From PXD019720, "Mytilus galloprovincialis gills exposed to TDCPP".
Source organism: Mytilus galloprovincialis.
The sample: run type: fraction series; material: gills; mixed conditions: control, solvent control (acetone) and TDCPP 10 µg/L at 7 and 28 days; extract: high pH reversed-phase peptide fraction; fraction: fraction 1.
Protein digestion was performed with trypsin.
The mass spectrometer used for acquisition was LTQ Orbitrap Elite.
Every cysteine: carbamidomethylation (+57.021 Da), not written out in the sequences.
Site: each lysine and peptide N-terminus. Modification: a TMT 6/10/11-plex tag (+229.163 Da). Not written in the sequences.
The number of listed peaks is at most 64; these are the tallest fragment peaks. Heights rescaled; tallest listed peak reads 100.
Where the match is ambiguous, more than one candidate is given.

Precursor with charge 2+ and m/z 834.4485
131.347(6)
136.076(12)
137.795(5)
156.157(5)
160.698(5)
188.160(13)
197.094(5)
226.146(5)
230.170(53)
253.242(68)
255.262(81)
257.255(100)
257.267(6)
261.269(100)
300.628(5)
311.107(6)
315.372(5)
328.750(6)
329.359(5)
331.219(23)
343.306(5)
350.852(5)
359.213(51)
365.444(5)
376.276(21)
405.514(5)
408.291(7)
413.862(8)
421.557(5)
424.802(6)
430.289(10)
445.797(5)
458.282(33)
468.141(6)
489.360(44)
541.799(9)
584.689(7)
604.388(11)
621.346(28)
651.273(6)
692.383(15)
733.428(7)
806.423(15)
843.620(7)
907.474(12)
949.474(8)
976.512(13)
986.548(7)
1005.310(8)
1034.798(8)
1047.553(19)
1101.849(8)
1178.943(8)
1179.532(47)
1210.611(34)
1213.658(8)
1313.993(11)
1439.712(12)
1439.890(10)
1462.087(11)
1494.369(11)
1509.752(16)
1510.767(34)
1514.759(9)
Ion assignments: 230.170 is intact tag; 359.213 is b1; 1179.532 is b8; 489.360 is y2; 1210.611 is y8; 458.282 is b2; 621.346 is b3; 331.219 is a1; 376.276 is y1; 1047.553 is y7; 806.423 is b5; 692.383 is b4; 976.512 is y6; 136.076 is imm(Y); 604.388 is y3; 430.289 is a2; 733.428 is y4
Best match: EVYANEEDLK
Confidence in the match: 99%
Calculated mass: 1666.8820 Da | Precursor error: +0.3 ppm | Cleavages seen: 9 of 9 | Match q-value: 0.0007 | Protein: Microsomal glutathione S-transferase 1 (MGAL_10B030727, A0A8B6GIY6) | Precursor neutral mass: 1666.882 Da